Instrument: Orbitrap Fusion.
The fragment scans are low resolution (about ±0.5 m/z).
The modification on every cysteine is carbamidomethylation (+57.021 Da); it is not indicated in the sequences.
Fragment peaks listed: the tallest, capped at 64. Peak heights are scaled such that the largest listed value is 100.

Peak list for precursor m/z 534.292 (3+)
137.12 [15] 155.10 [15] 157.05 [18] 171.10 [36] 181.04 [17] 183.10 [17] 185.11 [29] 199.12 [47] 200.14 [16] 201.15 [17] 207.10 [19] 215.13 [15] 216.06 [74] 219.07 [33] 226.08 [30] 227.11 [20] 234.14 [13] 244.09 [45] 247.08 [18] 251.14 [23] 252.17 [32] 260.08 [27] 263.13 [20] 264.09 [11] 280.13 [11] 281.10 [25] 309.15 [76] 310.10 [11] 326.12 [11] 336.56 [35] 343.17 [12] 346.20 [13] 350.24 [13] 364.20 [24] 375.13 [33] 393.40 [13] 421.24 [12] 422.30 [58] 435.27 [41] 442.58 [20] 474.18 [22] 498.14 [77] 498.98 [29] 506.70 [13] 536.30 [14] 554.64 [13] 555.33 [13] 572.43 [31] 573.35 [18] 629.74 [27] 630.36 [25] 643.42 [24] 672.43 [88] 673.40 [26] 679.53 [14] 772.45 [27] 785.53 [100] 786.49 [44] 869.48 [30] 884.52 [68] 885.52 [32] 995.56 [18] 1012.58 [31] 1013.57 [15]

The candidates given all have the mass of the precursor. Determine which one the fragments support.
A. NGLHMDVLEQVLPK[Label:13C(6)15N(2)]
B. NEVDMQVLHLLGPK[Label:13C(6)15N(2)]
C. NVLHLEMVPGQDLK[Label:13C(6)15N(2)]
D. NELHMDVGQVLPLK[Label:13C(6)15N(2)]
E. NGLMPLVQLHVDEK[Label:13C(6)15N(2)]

B, that is, NEVDMQVLHLLGPK[Label:13C(6)15N(2)].

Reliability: 99%
Ion assignments: y1-H2O 137.12; y1 155.10; a2 216.06; b2-H2O 226.08; y2-H2O 234.14; b2 244.09; y2 252.17; y3 309.15; b3-NH3 326.12; b3 343.17; y7++ 393.40; y4 422.30; y9++ 506.70; y10++ 572.43; y11++ 629.74; y6 672.43; y6 13C 673.40; y12++ 679.53; y7 785.53; y7 13C 786.49; y8 884.52; y8 13C 885.52; y9-NH3 995.56; y9 1012.58; y9 13C 1013.57